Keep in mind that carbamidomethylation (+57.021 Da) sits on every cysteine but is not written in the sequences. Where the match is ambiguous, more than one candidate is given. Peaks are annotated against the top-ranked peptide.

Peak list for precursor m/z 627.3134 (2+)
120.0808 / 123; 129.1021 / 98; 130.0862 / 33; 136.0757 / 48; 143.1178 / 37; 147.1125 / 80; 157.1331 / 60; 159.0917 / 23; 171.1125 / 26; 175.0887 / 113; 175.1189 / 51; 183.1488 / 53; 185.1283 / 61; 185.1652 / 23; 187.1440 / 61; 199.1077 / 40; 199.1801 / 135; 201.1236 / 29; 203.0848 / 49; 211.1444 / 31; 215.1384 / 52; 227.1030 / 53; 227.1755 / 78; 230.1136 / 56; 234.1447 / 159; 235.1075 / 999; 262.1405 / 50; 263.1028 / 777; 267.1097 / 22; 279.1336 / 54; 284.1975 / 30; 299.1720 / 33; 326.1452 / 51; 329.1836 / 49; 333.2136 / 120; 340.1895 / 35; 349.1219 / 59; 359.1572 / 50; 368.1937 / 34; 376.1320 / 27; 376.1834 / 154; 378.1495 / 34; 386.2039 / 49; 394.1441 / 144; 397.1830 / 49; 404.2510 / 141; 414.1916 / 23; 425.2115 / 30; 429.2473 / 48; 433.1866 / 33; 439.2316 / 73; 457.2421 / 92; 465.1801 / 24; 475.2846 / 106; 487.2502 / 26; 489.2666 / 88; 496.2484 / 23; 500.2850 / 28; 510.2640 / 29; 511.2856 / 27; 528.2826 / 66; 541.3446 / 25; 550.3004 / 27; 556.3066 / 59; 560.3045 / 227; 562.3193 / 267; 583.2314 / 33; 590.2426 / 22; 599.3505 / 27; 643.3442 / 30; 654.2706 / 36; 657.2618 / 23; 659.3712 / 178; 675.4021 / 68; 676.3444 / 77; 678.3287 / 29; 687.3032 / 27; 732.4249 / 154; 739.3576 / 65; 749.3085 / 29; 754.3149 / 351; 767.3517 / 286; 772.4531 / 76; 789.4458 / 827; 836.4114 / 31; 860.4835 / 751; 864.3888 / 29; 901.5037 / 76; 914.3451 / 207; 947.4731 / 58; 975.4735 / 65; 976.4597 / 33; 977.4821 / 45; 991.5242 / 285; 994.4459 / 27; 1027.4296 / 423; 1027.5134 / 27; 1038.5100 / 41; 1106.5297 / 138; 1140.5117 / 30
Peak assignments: 147.1125 (y1 +K), 234.1447 (y2 +S), 333.2136 (y3 +V), 404.2510 (y4 +A), 475.2846 (y5 +A), 562.3193 (y6 +S), 675.4021 (y7 +I), 732.4249 (y8 +G), 789.4458 (y9 +G), 860.4835 (y10 +A), 991.5242 (y11 +M), 263.1028 (b2 +DF), 394.1441 (b3 +M), 465.1801 (b4 +A), 129.1021 (y1-H2O), 130.0862 (y1-NH3), 376.1320 (b3-H2O), 235.1075 (a2), 143.1178 (internal GI-CO), 171.1125 (internal GI), 175.0887 (internal MA-CO), 201.1236 (internal IS), 203.0848 (internal MA), 230.1136 (internal SAA), 299.1720 (internal AGGI), 329.1836 (internal GISA), 120.0808 (imm. F)
Best candidate: DFMAGGISAAVSK
Confidence: 0.99
Modifications: none
Elemental formula: C54H88N14O18S
Share of listed intensity explained: 53%
Cleavages seen: 11 of 12
Source protein: ADP/ATP translocase (g.14625, A0A1B6FIQ2)
Measured neutral mass: 1252.612 Da
Looks chimeric with: IAVEHGCPLEIVAINDK, charge 3, m/z 626.66; its peaks: 185.1283 (b2), 262.1405 (y2), 284.1975 (b3), 376.1834 (y3), 489.2666 (y4), 550.3004 (b5), 560.3045 (y5), 659.3712 (y6), 767.3517 (b7), 772.4531 (y7), 901.5037 (y8), 977.4821 (b9), 1106.5297 (b10)

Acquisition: Experimental condition: organism: Cuerna striata; material: spermatostyles (pooled from several males); extract: SDS-PAGE gel slice, in-gel tryptic digest; fraction: gel slice 2. Peptides were generated by digestion with trypsin. Mass spectrometer used: Orbitrap Fusion Lumos.